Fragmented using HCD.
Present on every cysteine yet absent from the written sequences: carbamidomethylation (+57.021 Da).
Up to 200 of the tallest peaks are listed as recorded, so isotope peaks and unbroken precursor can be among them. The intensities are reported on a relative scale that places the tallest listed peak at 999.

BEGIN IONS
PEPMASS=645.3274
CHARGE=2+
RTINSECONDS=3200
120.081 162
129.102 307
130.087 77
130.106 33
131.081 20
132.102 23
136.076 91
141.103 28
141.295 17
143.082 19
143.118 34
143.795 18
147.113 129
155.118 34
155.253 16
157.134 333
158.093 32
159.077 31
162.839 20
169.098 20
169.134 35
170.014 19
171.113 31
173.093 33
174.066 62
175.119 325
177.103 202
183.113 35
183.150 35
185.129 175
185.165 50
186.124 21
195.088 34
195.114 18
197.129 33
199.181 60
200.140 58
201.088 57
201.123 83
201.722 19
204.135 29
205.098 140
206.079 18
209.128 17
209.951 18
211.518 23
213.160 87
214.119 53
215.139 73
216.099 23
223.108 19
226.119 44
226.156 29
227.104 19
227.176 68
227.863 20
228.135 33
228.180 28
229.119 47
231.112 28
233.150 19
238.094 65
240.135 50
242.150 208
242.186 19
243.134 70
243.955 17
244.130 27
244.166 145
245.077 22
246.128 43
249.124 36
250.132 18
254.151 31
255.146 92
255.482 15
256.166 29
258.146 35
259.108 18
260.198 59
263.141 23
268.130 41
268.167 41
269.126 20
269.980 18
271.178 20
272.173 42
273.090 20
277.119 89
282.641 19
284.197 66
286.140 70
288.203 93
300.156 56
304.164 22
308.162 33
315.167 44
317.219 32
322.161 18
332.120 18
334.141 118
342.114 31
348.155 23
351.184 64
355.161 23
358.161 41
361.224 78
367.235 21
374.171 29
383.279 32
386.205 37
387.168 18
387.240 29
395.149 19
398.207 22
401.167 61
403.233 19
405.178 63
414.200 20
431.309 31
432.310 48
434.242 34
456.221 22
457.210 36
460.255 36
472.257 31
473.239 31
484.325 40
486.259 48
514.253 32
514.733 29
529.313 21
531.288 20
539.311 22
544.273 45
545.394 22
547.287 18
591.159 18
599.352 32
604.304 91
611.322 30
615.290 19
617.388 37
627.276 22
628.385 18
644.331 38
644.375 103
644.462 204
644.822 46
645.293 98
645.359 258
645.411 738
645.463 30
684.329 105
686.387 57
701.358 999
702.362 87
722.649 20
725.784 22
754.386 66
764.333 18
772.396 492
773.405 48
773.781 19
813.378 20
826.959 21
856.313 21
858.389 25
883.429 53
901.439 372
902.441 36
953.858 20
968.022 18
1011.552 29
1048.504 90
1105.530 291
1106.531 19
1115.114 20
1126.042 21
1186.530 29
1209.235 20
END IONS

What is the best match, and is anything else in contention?
1) ALGFEAPGSGVER [confident, 99%]

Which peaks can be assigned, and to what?
175.119 y1
304.164 y2
403.233 y3
460.255 y4
547.287 y5
604.304 y6
701.358 y7
351.184 y7^2
772.396 y8
901.439 y9
1048.504 y10
1105.530 y11
185.129 b2
242.150 b3
158.093 y1-NH3
386.205 y3-NH3
684.329 y7-NH3
754.386 y8-H2O
883.429 y9-H2O
157.134 a2
141.103 int. AP-CO
143.118 int. LG-CO
169.098 int. AP
171.113 int. LG
173.093 int. EA-CO
177.103 int. GF-CO
201.088 int. EA
201.123 int. VE-CO
205.098 int. GF
226.119 int. APG
229.119 int. VE
244.130 int. SGV
249.124 int. FE-CO
259.108 int. FE-H2O
268.130 int. GVE-H2O
277.119 int. FE
286.140 int. GVE
334.141 int. GFE
348.155 int. FEA
355.161 int. EAPG
398.207 int. PGSGV
405.178 int. GFEA
120.081 imm F
702.362 y7 iso1
773.405 y8 iso1
902.441 y9 iso1
1106.531 y11 iso1

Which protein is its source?
m7GpppX diphosphatase (DCPS, Q96C86), residues 282 to 294.

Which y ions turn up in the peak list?
y1, y2, y3, y4, y5, y6, y7, y8, y9, y10 and y11.

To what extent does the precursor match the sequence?
The theoretical m/z is 645.3279, which gives an error of -0.7 ppm.